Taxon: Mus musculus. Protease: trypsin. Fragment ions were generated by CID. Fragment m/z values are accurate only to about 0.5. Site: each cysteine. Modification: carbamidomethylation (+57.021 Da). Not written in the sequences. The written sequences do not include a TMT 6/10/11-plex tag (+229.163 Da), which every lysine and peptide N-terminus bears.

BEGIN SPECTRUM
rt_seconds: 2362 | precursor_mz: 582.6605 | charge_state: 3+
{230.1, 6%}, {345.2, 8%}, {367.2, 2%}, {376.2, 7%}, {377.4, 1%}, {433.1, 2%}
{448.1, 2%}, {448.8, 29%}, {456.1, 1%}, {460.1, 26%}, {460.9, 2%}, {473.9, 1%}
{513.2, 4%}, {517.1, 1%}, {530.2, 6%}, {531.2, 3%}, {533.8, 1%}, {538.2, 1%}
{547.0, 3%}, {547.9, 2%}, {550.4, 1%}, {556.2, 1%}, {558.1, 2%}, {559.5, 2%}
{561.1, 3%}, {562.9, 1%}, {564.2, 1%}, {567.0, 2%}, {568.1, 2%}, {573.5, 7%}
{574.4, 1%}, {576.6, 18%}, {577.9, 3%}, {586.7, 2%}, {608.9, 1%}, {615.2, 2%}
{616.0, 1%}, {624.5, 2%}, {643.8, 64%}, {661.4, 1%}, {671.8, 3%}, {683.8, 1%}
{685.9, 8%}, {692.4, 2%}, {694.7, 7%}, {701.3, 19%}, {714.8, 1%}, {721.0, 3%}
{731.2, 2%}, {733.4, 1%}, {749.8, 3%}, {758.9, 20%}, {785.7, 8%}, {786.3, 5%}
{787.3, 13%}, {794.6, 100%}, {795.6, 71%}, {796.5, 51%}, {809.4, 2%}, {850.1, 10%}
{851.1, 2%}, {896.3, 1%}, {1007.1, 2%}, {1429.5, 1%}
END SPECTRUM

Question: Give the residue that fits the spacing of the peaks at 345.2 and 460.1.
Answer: Taking the difference yields 114.9, in agreement with aspartate (D), residue mass 115.0.

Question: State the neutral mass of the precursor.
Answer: Computed: 1744.960 Da. Method: (m/z − 1.00728) × 3.

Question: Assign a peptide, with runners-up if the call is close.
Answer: DDGGFEYKK 99%

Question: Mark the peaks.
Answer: b1+ (345.2) | y1+ (376.2) | y3++ (448.8) | b2+ (460.1) | b2+ isotope (460.9) | y4++ (513.2) | prec-H2O+++ (576.6) | y5-H2O++ (577.9) | y5++ (586.7) | y6++ (615.2) | y7++ (643.8) | b8++ (685.9) | y8-H2O++ (692.4) | y8++ (701.3) | b5+ (721.0) | b6+ (850.1) | b6+ isotope (851.1)

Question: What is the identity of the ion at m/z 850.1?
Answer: m/z 850.1 is due to b6+, that is, the first 6 residues (DDGGFE), charge 1+.

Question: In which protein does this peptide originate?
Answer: Coatomer subunit gamma-2 (Copg2, Q9QXK3), residues 407 to 415.